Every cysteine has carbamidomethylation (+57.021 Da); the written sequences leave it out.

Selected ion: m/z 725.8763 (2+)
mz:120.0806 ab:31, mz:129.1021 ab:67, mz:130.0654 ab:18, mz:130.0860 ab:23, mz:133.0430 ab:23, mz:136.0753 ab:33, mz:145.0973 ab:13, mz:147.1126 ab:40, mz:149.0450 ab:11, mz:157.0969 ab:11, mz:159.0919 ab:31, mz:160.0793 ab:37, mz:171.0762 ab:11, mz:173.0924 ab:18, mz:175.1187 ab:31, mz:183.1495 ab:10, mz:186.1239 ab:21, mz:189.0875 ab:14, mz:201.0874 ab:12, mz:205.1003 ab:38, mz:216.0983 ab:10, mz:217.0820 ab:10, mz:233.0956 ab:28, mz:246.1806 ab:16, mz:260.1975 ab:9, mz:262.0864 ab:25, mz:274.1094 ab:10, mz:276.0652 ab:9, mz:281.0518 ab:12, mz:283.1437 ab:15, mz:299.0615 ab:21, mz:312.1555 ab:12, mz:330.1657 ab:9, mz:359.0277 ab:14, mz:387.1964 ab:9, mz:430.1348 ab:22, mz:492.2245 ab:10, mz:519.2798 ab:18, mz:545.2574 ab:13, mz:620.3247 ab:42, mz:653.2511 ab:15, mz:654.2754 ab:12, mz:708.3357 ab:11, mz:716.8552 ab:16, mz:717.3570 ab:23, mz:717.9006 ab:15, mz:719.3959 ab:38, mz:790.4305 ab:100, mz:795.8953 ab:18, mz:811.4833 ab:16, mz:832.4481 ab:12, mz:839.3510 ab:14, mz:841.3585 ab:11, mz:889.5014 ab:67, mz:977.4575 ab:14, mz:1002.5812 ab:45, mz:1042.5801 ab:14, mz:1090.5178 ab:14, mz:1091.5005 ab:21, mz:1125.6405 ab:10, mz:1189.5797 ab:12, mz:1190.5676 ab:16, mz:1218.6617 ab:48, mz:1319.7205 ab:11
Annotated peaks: 147.1126: y(1) | 246.1806: y(2) | 519.2798: y(5) | 620.3247: y(6) | 719.3959: y(7) | 790.4305: y(8) | 889.5014: y(9) | 1002.5812: y(10) | 1218.6617: y(12) | 1319.7205: y(13) | 233.0956: b(2) | 129.1021: y(1)-H2O | 130.0860: y(1)-NH3 | 205.1003: a(2) | 717.3570: p-NH3²⁺ | 312.1555: internal N(+0.98)TL-H2O | 330.1657: internal N(+0.98)TL
Match: MTN(+0.98)TLVAVTGSEVK, 0.98
Mods: deamidation on N3 | Calculated monoisotopic mass: 1449.7385 Da | Precursor mass error: -0.3 ppm | Intensity explained: 45% | Cleavages seen: 10 of 13 | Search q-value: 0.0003 | Stretches of unproven order: N3-T4, G10-E12

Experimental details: The sample analysed here came from Dicentrarchus labrax. Recorded for this sample: material: blood serum. Enzyme: trypsin. The instrument was Orbitrap Exploris 480.